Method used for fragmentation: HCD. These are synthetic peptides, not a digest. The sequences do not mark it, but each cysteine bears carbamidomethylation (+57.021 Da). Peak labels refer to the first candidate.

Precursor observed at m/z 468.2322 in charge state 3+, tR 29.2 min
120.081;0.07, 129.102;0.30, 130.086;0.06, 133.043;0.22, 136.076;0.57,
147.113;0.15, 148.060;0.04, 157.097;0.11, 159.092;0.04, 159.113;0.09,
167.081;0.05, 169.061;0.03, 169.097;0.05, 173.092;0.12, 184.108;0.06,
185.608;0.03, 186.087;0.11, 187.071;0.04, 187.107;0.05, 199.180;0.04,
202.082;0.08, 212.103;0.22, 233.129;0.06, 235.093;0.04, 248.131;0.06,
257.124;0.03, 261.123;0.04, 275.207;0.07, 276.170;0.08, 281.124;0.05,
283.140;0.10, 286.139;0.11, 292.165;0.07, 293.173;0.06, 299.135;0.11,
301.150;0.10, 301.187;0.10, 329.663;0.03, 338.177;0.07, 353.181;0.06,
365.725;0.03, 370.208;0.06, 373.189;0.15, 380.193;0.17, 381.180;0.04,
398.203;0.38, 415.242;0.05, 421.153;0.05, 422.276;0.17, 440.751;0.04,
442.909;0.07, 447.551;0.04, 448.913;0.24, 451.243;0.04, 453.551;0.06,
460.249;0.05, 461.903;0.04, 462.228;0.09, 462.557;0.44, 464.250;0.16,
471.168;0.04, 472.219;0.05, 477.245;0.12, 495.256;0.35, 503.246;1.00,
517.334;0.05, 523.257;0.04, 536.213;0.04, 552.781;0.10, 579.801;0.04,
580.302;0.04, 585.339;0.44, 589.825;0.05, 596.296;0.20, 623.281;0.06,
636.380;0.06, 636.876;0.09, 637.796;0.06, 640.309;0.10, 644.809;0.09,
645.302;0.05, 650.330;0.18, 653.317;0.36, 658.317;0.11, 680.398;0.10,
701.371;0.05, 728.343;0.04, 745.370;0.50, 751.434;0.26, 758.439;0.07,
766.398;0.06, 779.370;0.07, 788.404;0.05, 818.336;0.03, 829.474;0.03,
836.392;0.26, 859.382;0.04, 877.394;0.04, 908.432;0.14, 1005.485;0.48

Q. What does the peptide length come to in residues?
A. It contains 11 residues.

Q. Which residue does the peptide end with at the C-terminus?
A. The residue is lysine (K).

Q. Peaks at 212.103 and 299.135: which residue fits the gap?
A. Difference 87.032, in line with serine (S) (residue mass 87.032).

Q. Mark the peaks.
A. 147.113 (y1 +K), 275.207 (y2 +K), 422.276 (y3 +F), 585.339 (y4 +Y), 293.173 (y4^2+), 745.370 (y5 +C), 373.189 (y5^2+), 908.432 (y6 +Y), 1005.485 (y7 +P), 503.246 (y7^2+), 552.781 (y8^2+ +V), 596.296 (y9^2+ +S), 653.317 (y10^2+ +N), 212.103 (b2 +PN), 299.135 (b3 +S), 398.203 (b4 +V), 495.256 (b5 +P), 658.317 (b6 +Y), 129.102 (y1-H2O), 130.086 (y1-NH3), 728.343 (y5-NH3), 644.809 (y10-NH3^2+), 281.124 (b3-H2O), 380.193 (b4-H2O), 381.180 (b4-NH3), 477.245 (b5-H2O), 640.309 (b6-H2O), 184.108 (a2), 370.208 (a4), 462.228 (prec-H2O^3+), 462.557 (prec-NH3^3+), 159.113 (int. SV-CO), 169.097 (int. SV-H2O), 187.107 (int. SV), 202.082 (int. NS), 233.129 (int. PY-CO), 261.123 (int. PY), 276.170 (int. FK), 283.140 (int. NSV-H2O), 301.150 (int. NSV), 421.153 (int. PYC), 471.168 (int. CYF), 859.382 (int. PYCYFK), 120.081 (immonium F), 133.043 (immonium C(cam)), 136.076 (immonium Y)

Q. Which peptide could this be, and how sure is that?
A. PNSVPYCYFKK
Posterior probability: 99%

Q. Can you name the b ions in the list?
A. b2, b3, b4, b5 and b6.

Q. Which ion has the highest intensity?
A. The annotation at m/z 503.246 is y7^2+, which stands for the last 7 residues (PYCYFKK), charge 2+.

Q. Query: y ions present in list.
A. y1, y2, y3, y4, y5, y6, y7, y8, y9 and y10.

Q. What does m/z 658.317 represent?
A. The ion b6 accounts for m/z 658.317: the first 6 residues (PNSVPY), charge 1+.